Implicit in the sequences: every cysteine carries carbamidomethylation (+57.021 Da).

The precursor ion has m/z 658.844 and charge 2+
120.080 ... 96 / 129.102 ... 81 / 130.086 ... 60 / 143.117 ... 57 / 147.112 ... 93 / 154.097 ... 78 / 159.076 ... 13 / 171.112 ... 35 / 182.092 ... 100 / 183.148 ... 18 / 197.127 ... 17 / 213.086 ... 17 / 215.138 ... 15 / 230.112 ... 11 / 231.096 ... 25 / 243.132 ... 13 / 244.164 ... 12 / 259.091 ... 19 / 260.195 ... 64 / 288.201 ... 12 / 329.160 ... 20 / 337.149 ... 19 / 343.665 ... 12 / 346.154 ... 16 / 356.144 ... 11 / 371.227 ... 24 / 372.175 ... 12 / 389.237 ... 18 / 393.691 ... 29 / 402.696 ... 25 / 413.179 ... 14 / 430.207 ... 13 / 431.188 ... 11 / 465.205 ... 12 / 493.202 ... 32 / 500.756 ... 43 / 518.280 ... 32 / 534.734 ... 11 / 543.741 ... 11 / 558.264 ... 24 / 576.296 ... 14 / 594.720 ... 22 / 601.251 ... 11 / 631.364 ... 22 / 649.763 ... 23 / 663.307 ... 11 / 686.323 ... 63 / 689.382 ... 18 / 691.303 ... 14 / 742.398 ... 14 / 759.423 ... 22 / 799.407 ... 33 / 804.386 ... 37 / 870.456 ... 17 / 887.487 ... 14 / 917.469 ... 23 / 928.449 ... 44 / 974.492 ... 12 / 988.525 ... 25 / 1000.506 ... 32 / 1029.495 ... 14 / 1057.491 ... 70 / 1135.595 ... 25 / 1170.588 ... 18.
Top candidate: unknown
Measured neutral mass: 1315.673 Da

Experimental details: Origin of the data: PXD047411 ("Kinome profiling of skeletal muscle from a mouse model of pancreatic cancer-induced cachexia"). Sample species: Mus musculus. Experimental condition: strain: C57BL/6J; material: quadriceps muscle; extract: multiplexed kinase inhibitor bead enrichment. Cleavage enzyme: trypsin. How were the spectra acquired? On Q Exactive HF, using HCD.